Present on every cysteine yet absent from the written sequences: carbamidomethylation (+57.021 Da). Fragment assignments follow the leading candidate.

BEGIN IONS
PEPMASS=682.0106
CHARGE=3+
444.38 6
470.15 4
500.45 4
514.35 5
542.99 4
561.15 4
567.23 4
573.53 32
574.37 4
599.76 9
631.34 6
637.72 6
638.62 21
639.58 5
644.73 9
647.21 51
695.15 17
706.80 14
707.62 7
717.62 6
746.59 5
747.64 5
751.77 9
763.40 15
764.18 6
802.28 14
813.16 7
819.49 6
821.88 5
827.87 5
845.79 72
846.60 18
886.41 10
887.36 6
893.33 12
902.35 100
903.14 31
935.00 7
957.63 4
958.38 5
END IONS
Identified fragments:
y4	561.15
y9^2+	573.53
y11^2+	695.15
y12^2+	751.77
y13^2+	802.28
y14^2+	845.79
y15^2+	902.35
y16^3+	644.73
b9^2+	514.35
y10^2+ or y16-H2O^3+	638.62
Best match: [Acetyl]-AQLSTILEEEKAQQEER
P(correct): 0.75
Competing matches: nothing close

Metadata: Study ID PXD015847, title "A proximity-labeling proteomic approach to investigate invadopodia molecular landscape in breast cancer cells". The analysed material came from Homo sapiens. Sample details: strain: MDA-MB-231; material: cells; extract: avidin pulldown of biotinylated proteins. Digest: trypsin. Acquisition instrument: LTQ Orbitrap Velos. Expect fragment mass errors of up to 0.5 m/z.